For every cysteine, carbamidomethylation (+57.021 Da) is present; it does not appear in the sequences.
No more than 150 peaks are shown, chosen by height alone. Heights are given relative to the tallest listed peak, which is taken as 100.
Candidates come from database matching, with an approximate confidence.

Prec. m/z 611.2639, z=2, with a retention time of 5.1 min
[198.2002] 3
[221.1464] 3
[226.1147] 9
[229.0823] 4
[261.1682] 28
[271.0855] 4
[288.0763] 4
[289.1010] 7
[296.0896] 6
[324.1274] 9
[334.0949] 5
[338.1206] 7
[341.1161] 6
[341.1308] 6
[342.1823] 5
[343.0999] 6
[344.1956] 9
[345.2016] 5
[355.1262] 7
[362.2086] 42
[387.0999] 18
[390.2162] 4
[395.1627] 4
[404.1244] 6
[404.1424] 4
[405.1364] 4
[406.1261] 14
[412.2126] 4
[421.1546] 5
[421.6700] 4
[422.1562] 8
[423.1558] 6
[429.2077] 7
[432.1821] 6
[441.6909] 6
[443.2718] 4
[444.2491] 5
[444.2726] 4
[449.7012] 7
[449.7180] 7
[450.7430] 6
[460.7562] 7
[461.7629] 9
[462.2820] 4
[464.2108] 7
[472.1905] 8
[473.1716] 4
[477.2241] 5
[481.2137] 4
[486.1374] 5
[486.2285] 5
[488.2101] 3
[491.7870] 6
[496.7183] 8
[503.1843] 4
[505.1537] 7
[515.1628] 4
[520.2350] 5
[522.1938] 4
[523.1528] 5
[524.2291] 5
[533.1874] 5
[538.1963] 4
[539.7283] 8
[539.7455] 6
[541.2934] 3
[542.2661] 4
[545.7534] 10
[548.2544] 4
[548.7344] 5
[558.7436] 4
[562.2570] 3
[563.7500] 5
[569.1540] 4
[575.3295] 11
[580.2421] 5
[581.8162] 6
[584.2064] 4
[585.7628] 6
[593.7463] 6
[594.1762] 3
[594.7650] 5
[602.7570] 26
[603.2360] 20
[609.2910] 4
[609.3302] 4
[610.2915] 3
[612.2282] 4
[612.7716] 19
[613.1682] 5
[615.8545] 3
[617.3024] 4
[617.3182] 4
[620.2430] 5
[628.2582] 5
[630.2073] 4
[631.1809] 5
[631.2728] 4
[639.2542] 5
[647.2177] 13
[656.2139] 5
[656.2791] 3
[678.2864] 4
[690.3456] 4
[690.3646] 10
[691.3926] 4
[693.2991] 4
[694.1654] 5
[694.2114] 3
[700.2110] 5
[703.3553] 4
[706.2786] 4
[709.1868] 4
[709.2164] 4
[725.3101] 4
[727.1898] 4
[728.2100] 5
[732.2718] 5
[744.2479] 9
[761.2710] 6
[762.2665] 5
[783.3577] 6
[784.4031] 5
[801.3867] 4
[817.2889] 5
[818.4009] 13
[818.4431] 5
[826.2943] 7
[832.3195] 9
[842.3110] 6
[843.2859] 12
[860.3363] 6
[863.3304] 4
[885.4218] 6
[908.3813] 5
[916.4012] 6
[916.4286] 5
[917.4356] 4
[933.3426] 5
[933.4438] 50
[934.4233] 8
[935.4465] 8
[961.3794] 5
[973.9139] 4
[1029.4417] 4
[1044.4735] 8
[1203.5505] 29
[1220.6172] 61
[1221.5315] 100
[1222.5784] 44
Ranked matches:
1. CQDQDNVTNK (firm)
Modifications: only the fixed ones
Chemical formula: C46H76N16O21S
Calculated mass: 1220.5092 Da
Error: +3.3 ppm
Explained intensity: 32%
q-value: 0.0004
Termini: one end was not made by the enzyme
Residues the ladder does not order: C1-Q2, N9-K10
Assignments:
p	1221.5315
y8	933.4438
y3	362.2086
p-NH3 2+	602.7570
b3-NH3	387.0999
b5	647.2177
y7	818.4009
y5	575.3295
b6-NH3	744.2479
y3-H2O	344.1956
y9-NH3	1044.4735
b2	289.1010
y8-NH3	916.4012
b6	761.2710
b7	860.3363
b3	404.1244
b7-H2O	842.3110
b8	961.3794
y4-NH3	444.2491
y3-H2O isotope	345.2016
y7-NH3	801.3867
int(DQDN)	473.1716
y6	690.3456
b2-H2O	271.0855
y4-H2O	443.2718
b4-NH3	515.1628

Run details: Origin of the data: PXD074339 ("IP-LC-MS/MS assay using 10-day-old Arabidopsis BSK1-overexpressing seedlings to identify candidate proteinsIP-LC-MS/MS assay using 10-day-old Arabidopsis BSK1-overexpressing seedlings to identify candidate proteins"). Biological source: Arabidopsis thaliana. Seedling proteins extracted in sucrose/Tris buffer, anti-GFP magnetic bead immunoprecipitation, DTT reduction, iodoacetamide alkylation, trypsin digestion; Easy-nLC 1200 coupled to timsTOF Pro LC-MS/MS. Conditions of this sample: material: seedlings; time: 10 days; extract: anti-GFP immunoprecipitation. enzyme=trypsin. The instrument was timsTOF Pro, and the fragmentation method was CID.